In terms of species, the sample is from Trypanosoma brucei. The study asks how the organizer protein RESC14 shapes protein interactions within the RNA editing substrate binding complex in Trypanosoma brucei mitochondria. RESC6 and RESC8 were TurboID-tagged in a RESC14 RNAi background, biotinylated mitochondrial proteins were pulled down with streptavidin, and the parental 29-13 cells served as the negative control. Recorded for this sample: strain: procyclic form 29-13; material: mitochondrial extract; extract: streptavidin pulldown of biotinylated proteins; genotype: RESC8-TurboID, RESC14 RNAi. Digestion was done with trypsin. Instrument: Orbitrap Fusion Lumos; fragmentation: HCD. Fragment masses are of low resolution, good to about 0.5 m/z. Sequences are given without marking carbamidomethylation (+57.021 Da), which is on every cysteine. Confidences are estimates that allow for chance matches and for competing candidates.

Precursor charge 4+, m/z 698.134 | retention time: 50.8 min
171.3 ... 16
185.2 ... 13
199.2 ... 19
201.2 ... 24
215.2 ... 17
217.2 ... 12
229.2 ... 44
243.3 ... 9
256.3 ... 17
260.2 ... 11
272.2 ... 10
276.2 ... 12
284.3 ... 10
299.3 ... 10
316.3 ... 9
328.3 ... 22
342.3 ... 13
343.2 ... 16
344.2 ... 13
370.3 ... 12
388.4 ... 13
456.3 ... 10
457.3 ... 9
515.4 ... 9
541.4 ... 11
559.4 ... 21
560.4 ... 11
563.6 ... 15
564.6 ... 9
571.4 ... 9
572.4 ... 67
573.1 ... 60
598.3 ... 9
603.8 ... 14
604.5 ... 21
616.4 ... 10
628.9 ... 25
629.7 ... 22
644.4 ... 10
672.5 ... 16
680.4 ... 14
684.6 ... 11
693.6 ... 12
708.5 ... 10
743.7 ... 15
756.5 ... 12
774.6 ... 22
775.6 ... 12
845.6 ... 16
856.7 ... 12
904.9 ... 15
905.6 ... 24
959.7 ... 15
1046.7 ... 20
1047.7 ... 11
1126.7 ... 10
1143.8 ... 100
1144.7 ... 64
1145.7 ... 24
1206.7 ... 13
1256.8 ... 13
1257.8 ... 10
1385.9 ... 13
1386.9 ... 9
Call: MKVTVISGSSSEVVELPSNAGLTDLKK
Match confidence: confident
Also possible: none
Modified residues: none
Formula: C120H209N31O42S
Bonds covered: 13 of 26
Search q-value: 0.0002
Source protein: Putative enoyl-CoA reductase (ENCR, Q57ZC7)
Protein positions: 1-27
Order not shown by the fragments: M1-K2, V3-V5, S7-E12, G21-L22, T23-D24, L25-K27
Ions assigned:
171.3 ... 16 "?"
185.2 ... 13 "?"
199.2 ... 19 "?"
201.2 ... 24 "?"
215.2 ... 17 "?"
217.2 ... 12 "?"
229.2 ... 44 "?"
243.3 ... 9 "b(2)-NH3"
256.3 ... 17 "?"
260.2 ... 11 "b(2)"
272.2 ... 10 "?"
276.2 ... 12 "?"
284.3 ... 10 "?"
299.3 ... 10 "?"
316.3 ... 9 "?"
328.3 ... 22 "?"
342.3 ... 13 "b(3)-NH3"
343.2 ... 16 "?"
344.2 ... 13 "?"
370.3 ... 12 "?"
388.4 ... 13 "y(3)"
456.3 ... 10 "?"
457.3 ... 9 "?"
515.4 ... 9 "?"
541.4 ... 11 "b(5)-H2O"
559.4 ... 21 "b(5)"
560.4 ... 11 "?"
563.6 ... 15 "?"
564.6 ... 9 "?"
571.4 ... 9 "?"
572.4 ... 67 "?"
573.1 ... 60 "?"
598.3 ... 9 "?"
603.8 ... 14 "b(12)(2+)"
604.5 ... 21 "y(5)"
616.4 ... 10 "?"
628.9 ... 25 "?"
629.7 ... 22 "?"
644.4 ... 10 "?"
672.5 ... 16 "b(6)"
680.4 ... 14 "?"
684.6 ... 11 "?"
693.6 ... 12 "y(13)(2+)"
708.5 ... 10 "?"
743.7 ... 15 "?"
756.5 ... 12 "?"
774.6 ... 22 "y(7)"
775.6 ... 12 "y(7)+i"
845.6 ... 16 "y(8)"
856.7 ... 12 "?"
904.9 ... 15 "?"
905.6 ... 24 "?"
959.7 ... 15 "y(9)"
1046.7 ... 20 "y(10)"
1047.7 ... 11 "y(10)+i"
1126.7 ... 10 "y(11)-NH3"
1143.8 ... 100 "y(11)"
1144.7 ... 64 "y(11)+i"
1145.7 ... 24 "?"
1206.7 ... 13 "b(12)"
1256.8 ... 13 "y(12)"
1257.8 ... 10 "y(12)+i"
1385.9 ... 13 "y(13)"
1386.9 ... 9 "?"